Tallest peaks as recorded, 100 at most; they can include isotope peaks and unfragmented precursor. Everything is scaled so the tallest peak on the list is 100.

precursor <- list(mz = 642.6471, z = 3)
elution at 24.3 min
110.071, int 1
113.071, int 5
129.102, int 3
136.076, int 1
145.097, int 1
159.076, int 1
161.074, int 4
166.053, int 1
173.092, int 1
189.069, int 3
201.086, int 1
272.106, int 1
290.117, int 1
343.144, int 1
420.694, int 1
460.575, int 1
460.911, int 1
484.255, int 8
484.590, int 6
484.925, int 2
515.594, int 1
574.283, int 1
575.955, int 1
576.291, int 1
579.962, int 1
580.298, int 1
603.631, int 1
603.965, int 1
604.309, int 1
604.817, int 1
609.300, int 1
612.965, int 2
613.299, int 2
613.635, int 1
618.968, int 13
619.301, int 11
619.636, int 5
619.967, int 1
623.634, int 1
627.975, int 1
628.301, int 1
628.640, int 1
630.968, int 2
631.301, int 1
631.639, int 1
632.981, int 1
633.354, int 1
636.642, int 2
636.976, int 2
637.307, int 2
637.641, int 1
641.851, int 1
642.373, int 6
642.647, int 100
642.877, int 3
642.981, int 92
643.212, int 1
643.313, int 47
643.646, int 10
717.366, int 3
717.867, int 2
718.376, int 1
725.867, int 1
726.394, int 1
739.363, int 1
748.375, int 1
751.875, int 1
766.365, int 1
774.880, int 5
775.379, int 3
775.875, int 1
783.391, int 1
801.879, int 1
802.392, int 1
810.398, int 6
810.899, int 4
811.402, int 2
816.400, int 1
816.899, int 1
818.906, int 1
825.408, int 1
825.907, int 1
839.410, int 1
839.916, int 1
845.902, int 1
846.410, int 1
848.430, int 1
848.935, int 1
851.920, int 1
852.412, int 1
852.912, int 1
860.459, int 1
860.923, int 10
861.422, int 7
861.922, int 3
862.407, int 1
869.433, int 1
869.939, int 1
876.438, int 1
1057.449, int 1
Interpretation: GMTADSRSQVQRARYEA, very strong
Calculated monoisotopic mass: 1924.9174 Da
Mass error: +1.1 ppm
Matched intensity: 77%
Taxon: Homo sapiens
Observed mass: 1924.919 Da
Assignments: y5 (609.300) | y10²⁺ (604.309) | y12²⁺ (725.867) | y13²⁺ (783.391) | y14²⁺ (818.906) | y15²⁺ (869.433) | y15³⁺ (579.962) | y16³⁺ (623.634) | b2 (189.069) | b3 (290.117) | y2-H2O (201.086) | y6-NH3 (748.375) | y7-NH3 (876.438) | y12-NH3²⁺ (717.366) | y13-NH3²⁺ (774.880) | y14-NH3²⁺ (810.398) | y15-NH3²⁺ (860.923) | b3-H2O (272.106) | b4-H2O (343.144) | b15-NH3²⁺ (845.902) | a2 (161.074) | precursor-H2O³⁺ (636.642) | precursor³⁺ (642.647) | int. TA-CO (145.097) | int. TA (173.092) | immonium Y (136.076) | y15³⁺ isotope (580.298) | precursor-H2O³⁺ isotope (636.976) | precursor-H2O³⁺ 2nd isotope (637.307) | precursor-H2O³⁺ 3rd isotope (637.641) | precursor³⁺ isotope (642.981) | precursor³⁺ 2nd isotope (643.313) | precursor³⁺ 3rd isotope (643.646) | y12-NH3²⁺ isotope (717.867) | y12-NH3²⁺ 2nd isotope (718.376) | y13-NH3²⁺ isotope (775.379) | y13-NH3²⁺ 2nd isotope (775.875) | y14-NH3²⁺ isotope (810.899) | y14-NH3²⁺ 2nd isotope (811.402) | b15-NH3²⁺ isotope (846.410) | y15-NH3²⁺ isotope (861.422) | y15-NH3²⁺ 2nd isotope (861.922) | y15²⁺ isotope (869.939)

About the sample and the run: Species in the dataset: Escherichia coli and Homo sapiens. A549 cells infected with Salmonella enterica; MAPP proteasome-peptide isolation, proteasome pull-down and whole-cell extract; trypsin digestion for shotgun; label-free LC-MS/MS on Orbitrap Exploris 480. Recorded for this sample: strain: A549; material: cells. A protease was not used on the sample before the peptides were measured. The peptide ions were fragmented by HCD; the mass spectrometer was Orbitrap Exploris 480.